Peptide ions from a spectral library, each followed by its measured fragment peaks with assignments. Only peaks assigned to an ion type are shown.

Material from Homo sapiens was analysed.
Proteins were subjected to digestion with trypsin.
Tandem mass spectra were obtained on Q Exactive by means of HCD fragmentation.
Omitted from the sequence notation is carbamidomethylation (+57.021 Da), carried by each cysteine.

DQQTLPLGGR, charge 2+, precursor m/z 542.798
84.045, 2263 (imm(Q-NH3));
86.097, 10000 (imm(L/I));
88.040, 1337 (a_1);
101.072, 2878 (imm(Q));
175.121, 1974 (y_1);
227.067, 1273 (b_2-NH3);
244.097, 3066 (b_2);
455.199, 1333 (b_4-H2O);
499.305, 8799 (y_5);
612.392, 2183 (y_6);
713.441, 3704 (y_7);
841.494, 2957 (y_8)
Chance of being right: 99%